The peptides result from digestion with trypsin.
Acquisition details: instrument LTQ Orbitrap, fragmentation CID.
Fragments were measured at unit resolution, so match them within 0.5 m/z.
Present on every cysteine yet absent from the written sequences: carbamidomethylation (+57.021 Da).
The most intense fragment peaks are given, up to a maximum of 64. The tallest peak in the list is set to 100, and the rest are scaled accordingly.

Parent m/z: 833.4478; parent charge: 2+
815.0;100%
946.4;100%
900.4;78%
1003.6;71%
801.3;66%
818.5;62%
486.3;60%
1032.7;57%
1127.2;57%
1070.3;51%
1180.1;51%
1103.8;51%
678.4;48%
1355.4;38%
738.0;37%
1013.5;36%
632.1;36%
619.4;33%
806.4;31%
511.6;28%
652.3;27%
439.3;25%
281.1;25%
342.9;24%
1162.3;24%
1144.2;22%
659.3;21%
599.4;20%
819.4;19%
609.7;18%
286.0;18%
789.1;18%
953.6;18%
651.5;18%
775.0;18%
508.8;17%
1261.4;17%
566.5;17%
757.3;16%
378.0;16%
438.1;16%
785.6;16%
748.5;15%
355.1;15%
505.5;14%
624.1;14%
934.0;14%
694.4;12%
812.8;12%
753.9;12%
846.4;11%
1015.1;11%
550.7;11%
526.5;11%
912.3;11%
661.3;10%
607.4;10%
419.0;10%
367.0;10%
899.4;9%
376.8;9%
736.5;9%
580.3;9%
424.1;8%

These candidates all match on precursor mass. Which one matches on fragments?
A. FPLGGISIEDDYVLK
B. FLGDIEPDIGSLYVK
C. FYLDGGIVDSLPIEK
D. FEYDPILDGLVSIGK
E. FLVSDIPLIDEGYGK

Pick C, FYLDGGIVDSLPIEK. Matching b and y ions: 2 for A, 2 for B, 11 for C, 2 for D and 2 for E.

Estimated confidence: 0.99
Peak assignments: y8 = 900.4 | y7 = 801.3 | y4 = 486.3 | y11 = 1127.2 | y10 = 1070.3 | b11 = 1180.1 | y13++ = 678.4 | y13 = 1355.4 | y9 = 1013.5 | b11-H2O = 1162.3 | y5 = 599.4 | b3 = 424.1